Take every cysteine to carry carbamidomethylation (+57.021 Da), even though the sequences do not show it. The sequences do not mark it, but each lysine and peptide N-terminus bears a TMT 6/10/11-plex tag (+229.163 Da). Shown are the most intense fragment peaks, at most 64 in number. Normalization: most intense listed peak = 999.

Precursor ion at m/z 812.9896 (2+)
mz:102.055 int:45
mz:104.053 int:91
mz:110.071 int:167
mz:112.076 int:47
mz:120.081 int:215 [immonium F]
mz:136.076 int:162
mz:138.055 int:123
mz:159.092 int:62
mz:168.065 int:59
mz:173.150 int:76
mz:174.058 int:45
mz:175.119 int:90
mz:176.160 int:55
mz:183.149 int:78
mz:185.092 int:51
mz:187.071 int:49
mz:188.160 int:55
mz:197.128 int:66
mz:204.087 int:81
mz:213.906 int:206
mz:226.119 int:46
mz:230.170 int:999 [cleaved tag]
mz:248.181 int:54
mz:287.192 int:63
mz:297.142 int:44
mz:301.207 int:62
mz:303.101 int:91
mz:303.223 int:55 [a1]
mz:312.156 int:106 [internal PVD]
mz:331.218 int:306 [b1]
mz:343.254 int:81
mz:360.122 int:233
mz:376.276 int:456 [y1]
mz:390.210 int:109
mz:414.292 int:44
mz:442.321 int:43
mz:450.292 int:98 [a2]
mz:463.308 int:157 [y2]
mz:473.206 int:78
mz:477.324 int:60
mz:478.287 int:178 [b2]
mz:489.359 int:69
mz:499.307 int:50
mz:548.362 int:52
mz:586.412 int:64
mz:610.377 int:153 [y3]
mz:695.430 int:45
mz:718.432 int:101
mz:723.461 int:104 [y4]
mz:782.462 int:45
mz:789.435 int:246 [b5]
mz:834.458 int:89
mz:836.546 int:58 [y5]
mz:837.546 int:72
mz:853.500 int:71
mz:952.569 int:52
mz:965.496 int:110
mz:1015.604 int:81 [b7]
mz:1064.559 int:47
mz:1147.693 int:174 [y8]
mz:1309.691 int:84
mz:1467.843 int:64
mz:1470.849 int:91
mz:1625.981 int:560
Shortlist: {"TFPVDILFSK": "99%"}
Mods: only the fixed ones | Elemental formula: C73[13C]8H127N13[15N]2O19 | Bond coverage: 7 of 9 | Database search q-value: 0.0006 | Protein's organism: Homo sapiens | Measured neutral mass: 1623.965 Da | Stretches of unproven order: P3-D5

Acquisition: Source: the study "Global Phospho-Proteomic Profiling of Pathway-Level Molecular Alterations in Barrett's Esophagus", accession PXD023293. The sample comes from Homo sapiens. Conditions of this sample: material: esophageal biopsy; multiplexed: Barrett's esophagus, paired adjacent normal and non-Barrett's control biopsies. The proteins were cleaved with trypsin. Spectra from Q Exactive HF-X. Multiply charged fragments may be listed at their singly charged m/z, since the data were charge-deconvoluted.